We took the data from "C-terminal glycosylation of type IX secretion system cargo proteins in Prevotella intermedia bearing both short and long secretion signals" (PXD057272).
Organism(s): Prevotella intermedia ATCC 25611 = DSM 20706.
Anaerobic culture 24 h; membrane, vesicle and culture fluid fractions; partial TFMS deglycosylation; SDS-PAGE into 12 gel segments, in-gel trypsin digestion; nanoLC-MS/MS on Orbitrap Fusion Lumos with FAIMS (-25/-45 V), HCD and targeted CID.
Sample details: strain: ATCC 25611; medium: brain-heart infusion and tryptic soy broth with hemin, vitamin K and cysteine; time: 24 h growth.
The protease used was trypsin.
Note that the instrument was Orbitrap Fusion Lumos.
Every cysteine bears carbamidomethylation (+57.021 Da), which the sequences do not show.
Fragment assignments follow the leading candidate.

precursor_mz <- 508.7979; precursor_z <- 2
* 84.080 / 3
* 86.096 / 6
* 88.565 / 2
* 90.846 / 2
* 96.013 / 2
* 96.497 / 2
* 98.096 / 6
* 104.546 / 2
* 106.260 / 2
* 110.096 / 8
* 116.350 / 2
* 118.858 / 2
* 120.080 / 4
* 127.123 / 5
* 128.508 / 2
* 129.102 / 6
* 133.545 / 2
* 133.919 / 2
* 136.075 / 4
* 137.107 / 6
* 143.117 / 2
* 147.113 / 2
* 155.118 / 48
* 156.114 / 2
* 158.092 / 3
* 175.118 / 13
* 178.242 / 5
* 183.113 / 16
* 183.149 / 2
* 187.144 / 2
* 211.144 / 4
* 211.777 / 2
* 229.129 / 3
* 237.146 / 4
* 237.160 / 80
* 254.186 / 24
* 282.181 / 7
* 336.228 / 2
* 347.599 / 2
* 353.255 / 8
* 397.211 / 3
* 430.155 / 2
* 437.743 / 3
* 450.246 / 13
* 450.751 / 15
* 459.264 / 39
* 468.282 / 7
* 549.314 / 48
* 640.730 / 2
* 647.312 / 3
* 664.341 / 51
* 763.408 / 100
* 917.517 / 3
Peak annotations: nothing assigned
Candidate: unidentified
Precursor neutral mass: 1015.581 Da